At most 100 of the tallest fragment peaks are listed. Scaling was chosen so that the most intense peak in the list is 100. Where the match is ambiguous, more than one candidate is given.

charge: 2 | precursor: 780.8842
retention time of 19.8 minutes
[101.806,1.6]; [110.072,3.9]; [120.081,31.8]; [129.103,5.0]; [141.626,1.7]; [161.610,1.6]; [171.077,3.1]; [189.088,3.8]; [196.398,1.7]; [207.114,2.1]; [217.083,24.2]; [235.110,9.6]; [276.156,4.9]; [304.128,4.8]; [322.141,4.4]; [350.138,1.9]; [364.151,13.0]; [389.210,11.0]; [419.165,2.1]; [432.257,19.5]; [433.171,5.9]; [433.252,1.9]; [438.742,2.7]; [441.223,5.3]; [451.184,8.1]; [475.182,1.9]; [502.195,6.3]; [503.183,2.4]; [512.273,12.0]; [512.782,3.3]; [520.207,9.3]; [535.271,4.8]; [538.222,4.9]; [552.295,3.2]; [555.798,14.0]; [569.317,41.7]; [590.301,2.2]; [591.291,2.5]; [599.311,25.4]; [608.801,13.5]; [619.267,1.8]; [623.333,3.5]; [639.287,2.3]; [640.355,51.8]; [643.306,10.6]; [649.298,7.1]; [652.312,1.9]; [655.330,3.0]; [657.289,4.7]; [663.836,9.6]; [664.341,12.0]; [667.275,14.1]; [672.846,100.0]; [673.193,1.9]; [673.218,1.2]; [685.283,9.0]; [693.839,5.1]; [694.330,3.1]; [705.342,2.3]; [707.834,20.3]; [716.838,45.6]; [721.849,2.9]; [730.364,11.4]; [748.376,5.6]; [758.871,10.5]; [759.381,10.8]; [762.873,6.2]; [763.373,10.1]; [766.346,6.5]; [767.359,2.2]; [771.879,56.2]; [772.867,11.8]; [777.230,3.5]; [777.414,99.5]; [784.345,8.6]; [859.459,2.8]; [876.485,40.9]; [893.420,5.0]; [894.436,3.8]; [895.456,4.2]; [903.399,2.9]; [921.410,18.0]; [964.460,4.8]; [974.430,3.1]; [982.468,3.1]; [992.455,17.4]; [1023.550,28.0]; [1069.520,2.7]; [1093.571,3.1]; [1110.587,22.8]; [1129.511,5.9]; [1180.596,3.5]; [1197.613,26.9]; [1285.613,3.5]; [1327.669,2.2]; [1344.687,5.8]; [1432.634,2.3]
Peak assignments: y11^2+ at 672.85 | y6 at 777.41 | parent-18^2+ at 771.88 | y5 at 640.36 | y4 at 569.32 | y7 at 876.49 | imm F at 120.08 | y8 at 1023.55 | y10 at 1197.61 | y10^2+ at 599.31 | b2 at 217.08 | y9 at 1110.59 | b12^2+ at 707.83 | y3 at 432.26 | b8 at 921.41 | b9 at 992.46 | b6-18 at 667.28 | y9^2+ at 555.80 | b3 at 364.15 | y8^2+ at 512.27 | y11-17^2+ at 664.34 | y12^2+ at 730.36 | y6^2+ at 389.21 | b11^2+ at 643.31 | internal FS at 235.11 | y11-18^2+ at 663.84 | b5-18 at 520.21 | b6 at 685.28 | b7 at 784.35 | b4 at 451.18 | b7-18 at 766.35 | b10 at 1129.51 | b4-18 at 433.17 | y11 at 1344.69 | a8 at 893.42 | y1-18 at 129.10 | y2 at 276.16 | b5 at 538.22 | internal FSS-18 at 304.13 | a9 at 964.46 | a6 at 657.29 | internal FSS at 322.14 | imm H at 110.07 | a2 at 189.09 | y5-17 at 623.33 | y10-17 at 1180.60 | b11 at 1285.61 | y4-17 at 552.30 | b9-18 at 974.43 | y9-17 at 1093.57 | y12-17^2+ at 721.85 | b8-18 at 903.40 | y7-17 at 859.46 | y7^2+ at 438.74 | y10-18^2+ at 590.30 | y11-17 at 1327.67 | internal FS-28 at 207.11 | internal DFS at 350.14
Match: TDFSSFVHAHREK - very high
Elemental formula: C69H101N21O21
Precursor error: +3.7 ppm
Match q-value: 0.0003
Neutral mass: 1559.754 Da
Cleavage: one end was not made by the enzyme
Order not shown by the fragments: none

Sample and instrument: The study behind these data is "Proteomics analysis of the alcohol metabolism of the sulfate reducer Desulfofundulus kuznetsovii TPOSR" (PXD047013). Biological source: Desulfofundulus sp. TPOSR. Sample conditions: strain: TPOSR (DSM 110707); genome: GCF_011393055.1; material: cells; treatment: lactate (20 mM) as electron donor; time: mid-exponential phase. The sample was digested using trypsin. Fragmentation was carried out by HCD, with Orbitrap Exploris 480 as the instrument.